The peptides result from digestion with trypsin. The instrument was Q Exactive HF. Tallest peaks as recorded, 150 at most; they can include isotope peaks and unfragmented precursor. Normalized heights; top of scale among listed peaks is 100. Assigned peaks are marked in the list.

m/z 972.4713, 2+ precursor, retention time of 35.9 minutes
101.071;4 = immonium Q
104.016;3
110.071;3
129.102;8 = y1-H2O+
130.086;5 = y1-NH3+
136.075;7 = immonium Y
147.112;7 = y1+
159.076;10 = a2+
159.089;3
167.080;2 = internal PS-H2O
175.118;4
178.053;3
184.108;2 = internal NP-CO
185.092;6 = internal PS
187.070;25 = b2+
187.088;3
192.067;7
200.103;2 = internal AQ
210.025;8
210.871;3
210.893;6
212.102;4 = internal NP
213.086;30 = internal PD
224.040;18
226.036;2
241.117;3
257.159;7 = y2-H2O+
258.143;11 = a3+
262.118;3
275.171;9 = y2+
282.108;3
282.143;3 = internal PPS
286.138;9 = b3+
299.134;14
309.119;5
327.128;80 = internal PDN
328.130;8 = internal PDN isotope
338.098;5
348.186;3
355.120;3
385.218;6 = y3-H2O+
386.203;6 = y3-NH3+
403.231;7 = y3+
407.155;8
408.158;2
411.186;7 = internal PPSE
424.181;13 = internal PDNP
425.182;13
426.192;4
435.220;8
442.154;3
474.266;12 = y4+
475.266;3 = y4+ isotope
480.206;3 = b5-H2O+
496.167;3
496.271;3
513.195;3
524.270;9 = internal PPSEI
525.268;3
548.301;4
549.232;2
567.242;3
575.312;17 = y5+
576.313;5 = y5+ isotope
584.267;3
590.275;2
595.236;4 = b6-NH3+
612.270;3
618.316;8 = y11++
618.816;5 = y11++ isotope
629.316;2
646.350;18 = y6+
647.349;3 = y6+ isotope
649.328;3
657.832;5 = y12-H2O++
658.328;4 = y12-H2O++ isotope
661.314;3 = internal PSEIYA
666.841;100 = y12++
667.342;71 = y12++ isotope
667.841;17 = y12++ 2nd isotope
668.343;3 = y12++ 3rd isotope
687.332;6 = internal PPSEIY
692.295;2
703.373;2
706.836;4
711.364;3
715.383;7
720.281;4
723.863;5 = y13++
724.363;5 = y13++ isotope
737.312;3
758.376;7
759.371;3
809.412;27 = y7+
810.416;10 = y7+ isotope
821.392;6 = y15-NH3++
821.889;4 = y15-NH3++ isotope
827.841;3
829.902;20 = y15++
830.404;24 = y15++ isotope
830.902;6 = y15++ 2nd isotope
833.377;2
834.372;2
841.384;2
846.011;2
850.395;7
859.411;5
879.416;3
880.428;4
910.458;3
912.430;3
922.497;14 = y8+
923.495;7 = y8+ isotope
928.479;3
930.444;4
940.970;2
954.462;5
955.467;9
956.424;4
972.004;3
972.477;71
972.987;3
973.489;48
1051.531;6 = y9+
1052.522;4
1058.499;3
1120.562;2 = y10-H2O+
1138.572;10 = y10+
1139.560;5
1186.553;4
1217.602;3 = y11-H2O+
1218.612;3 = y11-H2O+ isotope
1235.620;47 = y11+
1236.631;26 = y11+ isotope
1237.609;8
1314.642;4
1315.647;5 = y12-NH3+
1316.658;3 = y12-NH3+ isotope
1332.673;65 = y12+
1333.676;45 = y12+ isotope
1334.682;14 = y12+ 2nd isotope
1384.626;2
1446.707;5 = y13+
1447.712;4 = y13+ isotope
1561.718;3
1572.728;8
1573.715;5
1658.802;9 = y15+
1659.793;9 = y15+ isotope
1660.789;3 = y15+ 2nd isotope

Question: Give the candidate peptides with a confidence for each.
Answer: DAVPDNPPSEIYATAQQK
Est. probability: 0.99
Alternative assignments: -

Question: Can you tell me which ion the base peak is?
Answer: The ion y12++ gives the peak at m/z 666.841; it corresponds to the last 12 residues (PPSEIYATAQQK), charge 2+.

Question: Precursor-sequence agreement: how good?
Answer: Taking 972.4709 as the calculated m/z, the error equals +0.4 ppm.